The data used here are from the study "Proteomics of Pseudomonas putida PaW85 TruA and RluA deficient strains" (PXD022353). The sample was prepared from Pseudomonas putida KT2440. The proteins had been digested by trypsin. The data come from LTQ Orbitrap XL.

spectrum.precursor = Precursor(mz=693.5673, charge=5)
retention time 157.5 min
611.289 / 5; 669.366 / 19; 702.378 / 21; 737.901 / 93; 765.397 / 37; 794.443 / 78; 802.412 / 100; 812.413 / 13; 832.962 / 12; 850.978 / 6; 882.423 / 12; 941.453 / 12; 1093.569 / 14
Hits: {"ALKPGARPLDETPGAILC[Carbamidomethyl]PADGAVSQLGPIEHGR": "low, 60%"}
Neutral mass: 3462.800 Da
Labelled peaks: b14++ at 702.378 | b15++ at 737.901 | y7 at 765.397 | b16++ at 794.443 | y16++ at 802.412 | b17++ at 850.978 | y17++ at 882.423 | y10 at 1093.569